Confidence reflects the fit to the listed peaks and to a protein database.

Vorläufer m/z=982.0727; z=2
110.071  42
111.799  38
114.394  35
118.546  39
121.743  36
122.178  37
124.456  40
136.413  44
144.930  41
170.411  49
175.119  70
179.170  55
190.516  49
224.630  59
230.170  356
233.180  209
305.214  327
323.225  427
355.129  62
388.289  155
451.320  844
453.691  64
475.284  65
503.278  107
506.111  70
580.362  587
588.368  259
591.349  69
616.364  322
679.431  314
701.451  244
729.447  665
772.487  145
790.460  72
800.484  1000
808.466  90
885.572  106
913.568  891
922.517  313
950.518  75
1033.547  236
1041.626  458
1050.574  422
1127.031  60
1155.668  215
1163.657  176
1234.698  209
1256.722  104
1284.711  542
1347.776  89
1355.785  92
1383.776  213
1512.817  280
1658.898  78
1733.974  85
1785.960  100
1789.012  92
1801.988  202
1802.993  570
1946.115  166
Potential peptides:
  (+304.21)-Q(-17.03)SILAIQNEVEK(+304.21) 75%
  something else 25%
Measured neutral mass: 1962.131 Da
Annotation:
tag ion: 305.214
y1: 451.320
a2: 475.284
b2: 503.278
y2: 580.362
a3: 588.368
b3: 616.364
y3: 679.431
a4: 701.451
b4: 729.447
a5: 772.487
y4-H2O: 790.460
b5: 800.484
y4: 808.466
a6: 885.572
b6: 913.568
y5: 922.517
y6-NH3: 1033.547
b7: 1041.626
y6: 1050.574
b8: 1155.668
y7: 1163.657
y8: 1234.698
a9: 1256.722
b9: 1284.711
y9: 1347.776
a10: 1355.785
b10: 1383.776
b11: 1512.817

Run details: The biological source of the sample is Mus musculus. Experimental condition: strain: C57BL/6J; genotype: wild type; mixed in run: ages 6, 15, 24 and 30 months. The digest was prepared with trypsin. Spectra from Orbitrap Fusion Lumos.